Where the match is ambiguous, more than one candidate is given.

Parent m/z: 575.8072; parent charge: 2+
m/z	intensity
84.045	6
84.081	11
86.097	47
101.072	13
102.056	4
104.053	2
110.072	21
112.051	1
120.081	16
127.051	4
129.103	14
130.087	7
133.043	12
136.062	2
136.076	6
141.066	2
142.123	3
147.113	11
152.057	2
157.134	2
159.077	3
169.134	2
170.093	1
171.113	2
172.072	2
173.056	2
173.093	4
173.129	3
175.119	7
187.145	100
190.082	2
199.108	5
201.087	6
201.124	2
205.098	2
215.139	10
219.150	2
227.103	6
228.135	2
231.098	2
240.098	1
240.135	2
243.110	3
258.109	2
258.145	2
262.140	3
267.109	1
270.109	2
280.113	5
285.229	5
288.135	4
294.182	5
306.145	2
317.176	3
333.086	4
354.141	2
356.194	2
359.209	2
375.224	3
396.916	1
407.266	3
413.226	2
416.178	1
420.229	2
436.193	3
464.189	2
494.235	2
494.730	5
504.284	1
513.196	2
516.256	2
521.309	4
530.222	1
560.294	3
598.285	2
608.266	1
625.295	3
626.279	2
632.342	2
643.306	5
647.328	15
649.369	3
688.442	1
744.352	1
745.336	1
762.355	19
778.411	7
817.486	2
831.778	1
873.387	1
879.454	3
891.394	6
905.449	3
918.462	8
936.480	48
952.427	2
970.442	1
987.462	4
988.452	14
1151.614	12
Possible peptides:
1) TIGTEQNLFK 0.99
Formula: C51H83N13O17
Theoretical neutral mass: 1149.6030 Da
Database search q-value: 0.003
From protein: Trigger factor (tig, A0AAE6M8H5)
Location: 204-213
Precursor neutral mass: 1149.600 Da
Assigned peaks:
84.045	imm E-H2O
84.081	imm K-NH3
86.097	imm L/I
101.072	imm Q
102.056	imm E
120.081	imm F
129.103	y(1)-H2O
130.087	y(1)-NH3
141.066	internal GT-H2O
147.113	y(1)
159.077	internal GT
171.113	internal IG
187.145	a(2)
215.139	b(2)
228.135	internal NL
231.098	internal TE
240.098	internal EQ-H2O
243.110	internal QN
258.109	internal EQ
294.182	y(2)
356.194	internal QNL
407.266	y(3)
416.178	internal GTEQ
504.284	y(4)-NH3
521.309	y(4)
632.342	y(5)-NH3
649.369	y(5)
744.352	b(7)
778.411	y(6)
879.454	y(7)
918.462	y(8)-H2O
936.480	y(8)

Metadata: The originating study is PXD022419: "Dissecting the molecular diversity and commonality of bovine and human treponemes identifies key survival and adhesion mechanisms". Experimental condition: organism: Treponema phagedenis; material: cell pellet. Peptides were produced with trypsin as the protease. Instrument used: Q Exactive.